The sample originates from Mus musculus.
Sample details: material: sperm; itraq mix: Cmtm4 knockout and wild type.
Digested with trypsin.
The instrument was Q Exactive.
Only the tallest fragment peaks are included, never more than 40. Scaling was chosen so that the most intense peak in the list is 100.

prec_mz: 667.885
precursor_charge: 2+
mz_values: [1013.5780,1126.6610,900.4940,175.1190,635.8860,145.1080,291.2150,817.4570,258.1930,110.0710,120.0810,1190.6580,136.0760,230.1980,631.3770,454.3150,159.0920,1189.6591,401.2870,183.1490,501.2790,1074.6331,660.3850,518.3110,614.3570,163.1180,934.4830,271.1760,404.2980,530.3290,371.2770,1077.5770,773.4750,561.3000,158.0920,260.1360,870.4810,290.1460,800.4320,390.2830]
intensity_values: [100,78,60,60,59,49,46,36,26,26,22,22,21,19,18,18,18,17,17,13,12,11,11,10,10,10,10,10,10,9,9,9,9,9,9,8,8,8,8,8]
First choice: [+144.1021]-ILM[+15.9949]WTELIR, very strong, 99%
Mods: an iTRAQ 4-plex tag on the N-terminus and oxidation on M3 | Molecular formula: C59[13C]3H103N14[15N]O15S | Calculated monoisotopic mass: 1333.7550 Da | Intensity explained: 62% | Bond coverage: 7 of 8 | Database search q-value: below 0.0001 | From protein: NADH dehydrogenase [ubiquinone] iron-sulfur protein 8, mitochondrial (Ndufs8, Q8K3J1) | Residues: 60-68 | Species: Mus musculus
Annotated peaks: 1013.5780 -> y8-CH4SO, 900.4940 -> y7-CH4SO, 175.1190 -> y1, 635.8860 -> parent-CH4SO^2+, 145.1080 -> cleaved tag, 817.4570 -> y6, 258.1930 -> b1, 230.1980 -> a1, 631.3770 -> y5, 454.3150 -> b3-CH4SO, 159.0920 -> imm W, 401.2870 -> y3, 518.3110 -> b3, 934.4830 -> b6, 271.1760 -> y2-NH3, 530.3290 -> y4, 371.2770 -> b2, 1077.5770 -> y8, 158.0920 -> y1-NH3, 870.4810 -> b6-CH4SO, 800.4320 -> y6-NH3